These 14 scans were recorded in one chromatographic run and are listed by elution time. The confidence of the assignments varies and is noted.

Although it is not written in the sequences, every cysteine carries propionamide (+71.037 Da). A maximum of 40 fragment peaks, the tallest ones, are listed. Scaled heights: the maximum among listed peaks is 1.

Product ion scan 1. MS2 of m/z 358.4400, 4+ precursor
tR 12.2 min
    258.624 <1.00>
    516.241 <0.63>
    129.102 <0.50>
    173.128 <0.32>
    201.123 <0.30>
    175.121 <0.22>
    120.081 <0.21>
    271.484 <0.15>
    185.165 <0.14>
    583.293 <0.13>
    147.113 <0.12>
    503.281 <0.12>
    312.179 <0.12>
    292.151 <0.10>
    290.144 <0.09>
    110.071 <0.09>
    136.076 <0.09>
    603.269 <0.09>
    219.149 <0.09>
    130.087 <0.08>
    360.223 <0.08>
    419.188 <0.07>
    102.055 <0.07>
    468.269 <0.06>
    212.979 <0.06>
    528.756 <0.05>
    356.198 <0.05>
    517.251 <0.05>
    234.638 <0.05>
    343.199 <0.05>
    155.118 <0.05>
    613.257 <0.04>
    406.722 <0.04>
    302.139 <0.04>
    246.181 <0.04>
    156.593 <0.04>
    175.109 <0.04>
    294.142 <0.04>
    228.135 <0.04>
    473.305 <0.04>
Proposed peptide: no reliable match

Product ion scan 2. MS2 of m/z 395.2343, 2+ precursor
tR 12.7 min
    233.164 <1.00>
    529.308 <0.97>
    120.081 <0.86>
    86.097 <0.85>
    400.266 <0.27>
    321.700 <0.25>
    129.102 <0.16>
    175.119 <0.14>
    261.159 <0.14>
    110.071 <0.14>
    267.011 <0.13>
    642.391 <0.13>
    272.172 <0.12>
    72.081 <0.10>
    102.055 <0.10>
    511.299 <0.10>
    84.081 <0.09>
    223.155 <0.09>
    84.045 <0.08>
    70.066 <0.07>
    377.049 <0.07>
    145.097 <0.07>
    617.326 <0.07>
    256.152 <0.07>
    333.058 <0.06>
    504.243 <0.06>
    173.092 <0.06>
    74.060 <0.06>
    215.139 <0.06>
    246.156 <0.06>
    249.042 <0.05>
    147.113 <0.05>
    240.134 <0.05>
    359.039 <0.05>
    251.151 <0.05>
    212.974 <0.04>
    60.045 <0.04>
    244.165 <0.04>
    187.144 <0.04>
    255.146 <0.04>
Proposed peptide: no reliable match

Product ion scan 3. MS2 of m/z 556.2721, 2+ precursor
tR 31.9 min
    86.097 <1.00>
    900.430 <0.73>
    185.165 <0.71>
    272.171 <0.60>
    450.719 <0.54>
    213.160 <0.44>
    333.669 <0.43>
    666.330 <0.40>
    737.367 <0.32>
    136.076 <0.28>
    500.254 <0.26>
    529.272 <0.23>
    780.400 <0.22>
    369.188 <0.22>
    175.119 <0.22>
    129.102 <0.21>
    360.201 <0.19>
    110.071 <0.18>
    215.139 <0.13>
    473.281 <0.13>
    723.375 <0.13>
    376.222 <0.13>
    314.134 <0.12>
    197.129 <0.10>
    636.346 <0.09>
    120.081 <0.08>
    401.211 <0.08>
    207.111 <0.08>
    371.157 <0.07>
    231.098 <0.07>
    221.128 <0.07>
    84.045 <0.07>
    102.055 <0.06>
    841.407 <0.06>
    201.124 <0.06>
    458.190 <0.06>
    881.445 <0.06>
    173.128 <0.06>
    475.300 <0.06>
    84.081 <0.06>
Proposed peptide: unidentified

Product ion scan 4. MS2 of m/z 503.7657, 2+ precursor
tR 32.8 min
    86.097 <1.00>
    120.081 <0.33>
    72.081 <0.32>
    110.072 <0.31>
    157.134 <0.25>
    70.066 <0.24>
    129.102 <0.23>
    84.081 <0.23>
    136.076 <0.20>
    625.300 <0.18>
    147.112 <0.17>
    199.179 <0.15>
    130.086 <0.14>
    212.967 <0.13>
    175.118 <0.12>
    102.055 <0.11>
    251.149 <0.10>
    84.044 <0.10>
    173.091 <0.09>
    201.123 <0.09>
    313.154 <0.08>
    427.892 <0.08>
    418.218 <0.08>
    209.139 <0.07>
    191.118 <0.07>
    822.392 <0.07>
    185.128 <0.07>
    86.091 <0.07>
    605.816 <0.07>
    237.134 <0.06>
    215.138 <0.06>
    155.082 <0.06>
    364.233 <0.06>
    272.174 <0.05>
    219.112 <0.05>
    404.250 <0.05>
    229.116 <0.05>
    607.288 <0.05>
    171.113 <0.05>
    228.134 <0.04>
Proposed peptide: no peptide assigned

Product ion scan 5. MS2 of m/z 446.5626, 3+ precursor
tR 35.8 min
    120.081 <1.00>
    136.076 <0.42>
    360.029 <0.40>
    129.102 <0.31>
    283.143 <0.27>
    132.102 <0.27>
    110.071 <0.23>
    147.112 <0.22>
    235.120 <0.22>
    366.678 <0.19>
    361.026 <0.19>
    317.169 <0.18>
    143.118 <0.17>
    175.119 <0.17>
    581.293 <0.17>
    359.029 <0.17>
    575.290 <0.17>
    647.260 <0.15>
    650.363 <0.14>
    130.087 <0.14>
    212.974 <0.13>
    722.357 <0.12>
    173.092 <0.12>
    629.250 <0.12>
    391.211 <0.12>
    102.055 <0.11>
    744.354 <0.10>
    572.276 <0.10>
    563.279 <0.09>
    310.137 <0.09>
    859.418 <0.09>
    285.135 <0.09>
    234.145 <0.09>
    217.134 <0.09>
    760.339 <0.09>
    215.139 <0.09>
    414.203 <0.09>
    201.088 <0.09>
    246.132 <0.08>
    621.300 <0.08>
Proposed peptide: none found

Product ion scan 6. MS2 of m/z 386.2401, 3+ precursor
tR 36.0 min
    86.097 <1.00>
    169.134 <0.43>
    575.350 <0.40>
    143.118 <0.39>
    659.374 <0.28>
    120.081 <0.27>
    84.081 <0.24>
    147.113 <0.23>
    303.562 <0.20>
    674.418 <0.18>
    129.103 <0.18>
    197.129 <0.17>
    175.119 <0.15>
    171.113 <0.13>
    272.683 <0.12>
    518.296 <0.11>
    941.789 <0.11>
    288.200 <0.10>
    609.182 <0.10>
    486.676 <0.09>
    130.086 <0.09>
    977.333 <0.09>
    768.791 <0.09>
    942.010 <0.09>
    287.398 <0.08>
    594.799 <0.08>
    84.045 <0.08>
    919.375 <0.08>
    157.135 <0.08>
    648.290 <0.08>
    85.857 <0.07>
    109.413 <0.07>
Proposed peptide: no reliable match

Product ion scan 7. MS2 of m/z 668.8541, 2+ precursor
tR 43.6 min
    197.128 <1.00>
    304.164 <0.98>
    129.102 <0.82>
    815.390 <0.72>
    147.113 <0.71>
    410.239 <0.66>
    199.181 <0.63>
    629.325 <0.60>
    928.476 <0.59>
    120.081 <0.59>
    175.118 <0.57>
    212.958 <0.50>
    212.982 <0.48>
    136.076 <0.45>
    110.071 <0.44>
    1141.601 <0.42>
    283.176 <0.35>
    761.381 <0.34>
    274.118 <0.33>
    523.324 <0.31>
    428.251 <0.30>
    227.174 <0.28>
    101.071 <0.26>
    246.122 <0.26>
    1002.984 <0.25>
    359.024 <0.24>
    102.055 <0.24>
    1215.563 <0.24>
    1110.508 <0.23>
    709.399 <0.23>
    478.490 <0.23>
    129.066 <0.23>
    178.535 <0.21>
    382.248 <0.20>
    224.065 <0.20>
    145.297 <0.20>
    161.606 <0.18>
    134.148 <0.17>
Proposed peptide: none found

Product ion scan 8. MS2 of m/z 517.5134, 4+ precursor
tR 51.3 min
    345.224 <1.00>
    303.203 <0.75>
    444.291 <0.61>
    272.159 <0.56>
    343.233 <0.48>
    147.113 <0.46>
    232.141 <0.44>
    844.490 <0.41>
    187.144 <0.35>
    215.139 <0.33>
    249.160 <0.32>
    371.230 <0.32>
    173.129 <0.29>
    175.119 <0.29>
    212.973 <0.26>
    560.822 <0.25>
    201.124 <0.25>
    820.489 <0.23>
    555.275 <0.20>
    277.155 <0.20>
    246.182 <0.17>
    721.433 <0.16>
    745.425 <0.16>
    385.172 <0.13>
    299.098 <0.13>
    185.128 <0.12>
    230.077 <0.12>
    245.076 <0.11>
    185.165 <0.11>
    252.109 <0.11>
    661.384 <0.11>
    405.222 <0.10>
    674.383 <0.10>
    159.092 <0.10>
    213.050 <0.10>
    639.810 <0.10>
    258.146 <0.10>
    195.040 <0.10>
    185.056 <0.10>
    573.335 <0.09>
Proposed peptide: unassigned

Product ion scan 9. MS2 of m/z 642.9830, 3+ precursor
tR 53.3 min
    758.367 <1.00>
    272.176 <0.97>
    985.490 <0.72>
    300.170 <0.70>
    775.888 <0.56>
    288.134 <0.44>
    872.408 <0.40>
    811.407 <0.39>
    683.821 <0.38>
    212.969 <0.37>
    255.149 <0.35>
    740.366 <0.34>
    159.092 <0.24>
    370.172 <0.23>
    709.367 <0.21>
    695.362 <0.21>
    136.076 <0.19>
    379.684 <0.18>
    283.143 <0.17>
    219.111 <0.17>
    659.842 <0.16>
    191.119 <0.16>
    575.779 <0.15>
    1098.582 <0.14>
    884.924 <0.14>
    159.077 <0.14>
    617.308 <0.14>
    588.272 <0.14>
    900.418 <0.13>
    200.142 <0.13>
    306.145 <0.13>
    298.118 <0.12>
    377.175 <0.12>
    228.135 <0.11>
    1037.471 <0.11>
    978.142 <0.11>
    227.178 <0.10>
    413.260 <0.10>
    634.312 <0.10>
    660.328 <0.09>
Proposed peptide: unassigned

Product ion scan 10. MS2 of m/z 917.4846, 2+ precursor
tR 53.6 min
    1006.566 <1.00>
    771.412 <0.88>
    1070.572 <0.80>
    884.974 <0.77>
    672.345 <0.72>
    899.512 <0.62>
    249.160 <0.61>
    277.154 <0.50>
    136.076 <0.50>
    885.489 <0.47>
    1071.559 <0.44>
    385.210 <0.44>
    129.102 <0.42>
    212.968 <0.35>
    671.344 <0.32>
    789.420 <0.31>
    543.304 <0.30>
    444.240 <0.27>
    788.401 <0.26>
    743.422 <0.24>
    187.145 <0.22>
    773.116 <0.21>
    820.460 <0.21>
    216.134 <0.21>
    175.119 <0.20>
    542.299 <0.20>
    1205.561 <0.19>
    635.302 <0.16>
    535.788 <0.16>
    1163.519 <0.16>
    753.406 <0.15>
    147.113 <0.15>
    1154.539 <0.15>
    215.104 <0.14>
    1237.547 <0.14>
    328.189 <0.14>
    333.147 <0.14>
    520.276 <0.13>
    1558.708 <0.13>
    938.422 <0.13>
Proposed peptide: none found

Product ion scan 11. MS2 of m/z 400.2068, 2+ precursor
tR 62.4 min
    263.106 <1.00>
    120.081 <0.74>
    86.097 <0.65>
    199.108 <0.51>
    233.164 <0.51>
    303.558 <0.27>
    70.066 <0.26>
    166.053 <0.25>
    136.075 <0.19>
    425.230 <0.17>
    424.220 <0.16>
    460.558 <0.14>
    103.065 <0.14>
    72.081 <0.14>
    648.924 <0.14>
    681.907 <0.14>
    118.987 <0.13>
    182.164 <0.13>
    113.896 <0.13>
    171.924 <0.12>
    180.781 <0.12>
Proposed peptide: no reliable match

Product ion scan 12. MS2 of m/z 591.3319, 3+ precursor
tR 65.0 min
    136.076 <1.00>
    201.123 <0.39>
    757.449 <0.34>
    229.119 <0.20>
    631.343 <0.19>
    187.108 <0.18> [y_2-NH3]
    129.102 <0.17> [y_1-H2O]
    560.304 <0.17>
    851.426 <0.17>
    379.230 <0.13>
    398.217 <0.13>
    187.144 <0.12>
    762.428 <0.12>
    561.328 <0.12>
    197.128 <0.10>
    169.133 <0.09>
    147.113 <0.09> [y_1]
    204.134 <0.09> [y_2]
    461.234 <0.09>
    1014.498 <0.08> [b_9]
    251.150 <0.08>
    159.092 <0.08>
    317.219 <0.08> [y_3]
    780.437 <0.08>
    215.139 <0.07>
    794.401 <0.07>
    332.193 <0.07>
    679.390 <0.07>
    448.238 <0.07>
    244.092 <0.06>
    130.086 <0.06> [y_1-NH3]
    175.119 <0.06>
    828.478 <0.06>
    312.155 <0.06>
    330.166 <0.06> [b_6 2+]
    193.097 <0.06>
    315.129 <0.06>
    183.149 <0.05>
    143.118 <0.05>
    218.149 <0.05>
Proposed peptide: QAATMRLNQNTLLLGK (fair)
Likely also present: DLTLDQAYGYAVENAK (3+, m/z 590.96): y_2 218.149, b_2 229.119, y_3 332.193, y_4 461.234, y_5 560.304, y_6 631.343, y_7 794.401, y_8 851.426

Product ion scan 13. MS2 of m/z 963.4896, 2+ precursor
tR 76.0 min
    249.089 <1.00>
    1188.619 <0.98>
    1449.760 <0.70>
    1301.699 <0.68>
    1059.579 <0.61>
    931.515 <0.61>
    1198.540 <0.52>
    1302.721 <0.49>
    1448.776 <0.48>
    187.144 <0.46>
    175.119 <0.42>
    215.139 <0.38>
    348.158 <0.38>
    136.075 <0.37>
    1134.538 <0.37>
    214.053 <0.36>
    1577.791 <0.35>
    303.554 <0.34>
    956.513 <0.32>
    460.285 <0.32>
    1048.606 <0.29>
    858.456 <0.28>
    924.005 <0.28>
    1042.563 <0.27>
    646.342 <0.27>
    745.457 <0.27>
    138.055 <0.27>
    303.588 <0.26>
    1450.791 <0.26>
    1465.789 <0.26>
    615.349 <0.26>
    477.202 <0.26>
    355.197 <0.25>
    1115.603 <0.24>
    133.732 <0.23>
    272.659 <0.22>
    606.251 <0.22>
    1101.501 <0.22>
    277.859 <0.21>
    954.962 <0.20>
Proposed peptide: unassigned

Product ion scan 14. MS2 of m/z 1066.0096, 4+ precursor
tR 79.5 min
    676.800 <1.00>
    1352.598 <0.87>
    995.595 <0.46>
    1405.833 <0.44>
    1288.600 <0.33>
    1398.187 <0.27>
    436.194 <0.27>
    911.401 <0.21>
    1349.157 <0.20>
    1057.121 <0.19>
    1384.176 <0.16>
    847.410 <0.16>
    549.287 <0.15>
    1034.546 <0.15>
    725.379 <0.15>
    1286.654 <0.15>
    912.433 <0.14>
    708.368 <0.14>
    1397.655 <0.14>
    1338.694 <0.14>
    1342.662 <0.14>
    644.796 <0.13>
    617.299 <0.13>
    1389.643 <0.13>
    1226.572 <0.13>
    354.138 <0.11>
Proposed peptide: unknown

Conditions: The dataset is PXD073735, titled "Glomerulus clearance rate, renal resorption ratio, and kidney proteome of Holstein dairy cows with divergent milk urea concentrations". Sampled organism(s): Bos taurus. Digestion of the proteins employed trypsin. The mass spectrometer used for acquisition was Q Exactive HF.